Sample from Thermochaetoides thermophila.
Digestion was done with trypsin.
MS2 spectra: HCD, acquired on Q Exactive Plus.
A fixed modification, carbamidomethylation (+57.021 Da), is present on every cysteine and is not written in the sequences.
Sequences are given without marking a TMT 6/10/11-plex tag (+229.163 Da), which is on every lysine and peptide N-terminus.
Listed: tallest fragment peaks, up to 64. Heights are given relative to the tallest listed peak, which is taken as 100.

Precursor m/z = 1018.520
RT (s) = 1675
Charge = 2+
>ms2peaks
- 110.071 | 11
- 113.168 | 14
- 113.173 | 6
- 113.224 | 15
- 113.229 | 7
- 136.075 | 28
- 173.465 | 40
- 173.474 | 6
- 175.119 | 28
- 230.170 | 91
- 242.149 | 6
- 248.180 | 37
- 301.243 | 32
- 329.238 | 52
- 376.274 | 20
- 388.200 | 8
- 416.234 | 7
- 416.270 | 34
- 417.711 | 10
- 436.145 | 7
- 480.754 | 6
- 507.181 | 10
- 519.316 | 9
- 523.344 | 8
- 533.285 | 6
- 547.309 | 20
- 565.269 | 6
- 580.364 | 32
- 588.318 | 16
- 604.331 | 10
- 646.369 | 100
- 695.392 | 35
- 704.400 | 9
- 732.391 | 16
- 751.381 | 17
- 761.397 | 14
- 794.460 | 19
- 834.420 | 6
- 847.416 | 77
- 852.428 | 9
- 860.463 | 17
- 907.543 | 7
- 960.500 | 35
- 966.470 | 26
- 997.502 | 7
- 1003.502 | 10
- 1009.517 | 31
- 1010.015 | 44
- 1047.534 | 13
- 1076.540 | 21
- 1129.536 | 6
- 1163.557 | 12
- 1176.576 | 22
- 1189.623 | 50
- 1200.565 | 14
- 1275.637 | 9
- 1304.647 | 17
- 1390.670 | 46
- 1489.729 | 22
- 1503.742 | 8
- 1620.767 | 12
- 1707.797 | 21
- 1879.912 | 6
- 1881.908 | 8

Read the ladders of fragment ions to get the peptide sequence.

With m/z 1018.520 and charge 2+, the precursor has a neutral mass of 2035.025 Da.

The y ladder begins at 19.018 (water plus a proton) and is read from the C-terminus:
y1 175.119: +156.101 = R
y? 533.285: +358.166 = residues left unassigned
y? 646.369: +113.084 = L/I
y? 761.397: +115.028 = D
y? 860.463: +99.066 = V
y? 1076.540: +216.077 = tentatively D + T, or E + S, order unknown
y? 1189.623: +113.083 = L/I
y? 1304.647: +115.024 = D
y? 1489.729: +185.082 = tentatively A + N, or G + Q, order unknown
y? 1620.767: +131.038 = M
y? 1707.797: +87.030 = S
MH+ minus the last y ion: 328.24 = V with the terminal +229.16

b ions read from the N-terminal end; the starting point is a proton (1.007):
b1 329.238: +328.231 = V with the terminal +229.16
b2 416.270: +87.032 = S
b3 547.309: +131.039 = M
b4 604.331: +57.022 = G
b5 732.391: +128.060 = Q
b6 847.416: +115.025 = D
b7 960.500: +113.084 = L/I
b8 1047.534: +87.034 = S
b9 1176.576: +129.042 = E
b10 1275.637: +99.061 = V
b11 1390.670: +115.033 = D
b12 1503.742: +113.072 = L/I

From these steps alone: VSMGQDLSEVDL<gap 358.166>R. I and L are not distinguished.

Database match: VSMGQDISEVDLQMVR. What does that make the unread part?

358.166: QMV, 358.167 by calculation
Whole peptide: calculated 2035.028 Da, measured 2035.025.

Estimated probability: 99%
Identified fragments: [(175.119, "y1"), (533.285, "y4"), (646.369, "y5"), (761.397, "y6"), (860.463, "y7"), (1076.540, "y9"), (1189.623, "y10"), (1304.647, "y11"), (1489.729, "y13"), (1620.767, "y14"), (1707.797, "y15"), (329.238, "b1"), (416.270, "b2"), (547.309, "b3"), (604.331, "b4"), (732.391, "b5"), (847.416, "b6"), (960.500, "b7"), (1047.534, "b8"), (1176.576, "b9"), (1275.637, "b10"), (1390.670, "b11"), (1503.742, "b12"), (388.200, "y3-NH3"), (301.243, "a1"), (519.316, "a3"), (1009.517, "precursor-H2O 2+"), (1010.015, "precursor-NH3 2+"), (242.149, "int. LQ"), (230.170, "cleaved tag")]